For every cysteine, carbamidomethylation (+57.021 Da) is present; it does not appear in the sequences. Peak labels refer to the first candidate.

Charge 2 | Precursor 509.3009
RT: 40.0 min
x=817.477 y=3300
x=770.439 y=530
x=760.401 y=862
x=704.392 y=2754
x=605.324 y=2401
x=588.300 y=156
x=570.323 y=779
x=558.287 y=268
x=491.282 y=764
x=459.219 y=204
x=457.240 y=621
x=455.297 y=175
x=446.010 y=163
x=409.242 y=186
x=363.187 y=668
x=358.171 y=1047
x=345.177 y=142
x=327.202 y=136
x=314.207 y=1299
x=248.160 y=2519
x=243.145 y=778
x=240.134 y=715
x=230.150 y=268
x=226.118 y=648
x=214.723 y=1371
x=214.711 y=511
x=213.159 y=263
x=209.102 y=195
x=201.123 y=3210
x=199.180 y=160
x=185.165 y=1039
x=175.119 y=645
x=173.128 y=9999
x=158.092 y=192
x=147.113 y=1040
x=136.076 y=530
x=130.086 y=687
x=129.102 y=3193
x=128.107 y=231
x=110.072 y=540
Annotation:
- 147.113: y1
- 248.160: y2
- 363.187: y3
- 491.282: y4
- 605.324: y5
- 704.392: y6
- 817.477: y7
- 409.242: y7^2
- 201.123: b2
- 314.207: b3
- 770.439: b7
- 129.102: y1-H2O
- 130.086: y1-NH3
- 230.150: y2-H2O
- 345.177: y3-H2O
- 588.300: y5-NH3
- 173.128: a2
- 185.165: LV-CO internal
- 213.159: LV internal
- 243.145: NK internal
- 327.202: LVN internal
- 358.171: NKD internal
- 455.297: LVNK internal
- 457.240: VNKD internal
- 459.219: NKDT internal
Ranking: {"SILVNKDTK": "99%"}
PTMs: none; Mass error: +0.6 ppm; Intensity explained: 83%; Bonds covered: 7 of 8; Order not fixed by the main ion series: S1-I2

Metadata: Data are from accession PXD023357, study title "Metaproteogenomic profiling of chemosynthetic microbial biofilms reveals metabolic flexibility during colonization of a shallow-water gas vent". Recorded for this sample: organism: microbial mat metagenome (Epsilon- and Gammaproteobacteria); material: filamentous microbial biofilm; setting: shallow-water marine gas vent, about 3 m depth; extract: total protein, Laemmli buffer and urea, in-gel trypsin digest; method: label-free nanoLC-MS/MS, C18, Q Exactive HF, data-dependent acquisition. Protein digestion was performed with trypsin.